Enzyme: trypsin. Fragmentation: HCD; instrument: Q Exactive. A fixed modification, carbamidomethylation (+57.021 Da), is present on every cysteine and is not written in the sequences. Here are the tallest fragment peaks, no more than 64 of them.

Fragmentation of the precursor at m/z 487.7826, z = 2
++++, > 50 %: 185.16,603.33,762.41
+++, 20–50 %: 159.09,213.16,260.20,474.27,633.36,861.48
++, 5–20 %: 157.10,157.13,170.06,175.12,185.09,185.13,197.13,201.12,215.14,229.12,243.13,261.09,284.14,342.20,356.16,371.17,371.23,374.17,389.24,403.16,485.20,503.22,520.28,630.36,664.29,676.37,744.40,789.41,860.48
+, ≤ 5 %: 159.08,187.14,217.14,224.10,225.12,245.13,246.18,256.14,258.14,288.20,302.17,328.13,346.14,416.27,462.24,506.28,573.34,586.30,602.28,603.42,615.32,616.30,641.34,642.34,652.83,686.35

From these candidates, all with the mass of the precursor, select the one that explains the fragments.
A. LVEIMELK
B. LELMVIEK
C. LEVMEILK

A, peptide LVEIMELK.

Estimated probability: 99%
Ion assignments: 260.20 (y2), 389.24 (y3), 520.28 (y4), 633.36 (y5), 762.41 (y6), 861.48 (y7), 213.16 (b2), 342.20 (b3), 371.23 (y3-H2O), 744.40 (y6-H2O), 185.16 (a2), 201.12 (int(VE-CO)), 215.14 (int(EI-CO)), 217.14 (int(IM-CO)), 225.12 (int(EI-H2O)), 229.12 (int(VE)), 243.13 (int(EI)), 245.13 (int(IM)), 261.09 (int(ME)), 356.16 (int(EIM-H2O)), 374.17 (int(EIM)), 503.22 (int(EIME))
Looks chimeric with: SPWPSMLR, 2+, precursor 487.25. Ions: 175.12 (y1), 185.09 (b2), 288.20 (y2), 371.17 (b3), 506.28 (y4), 603.33 (y5), 789.41 (y6)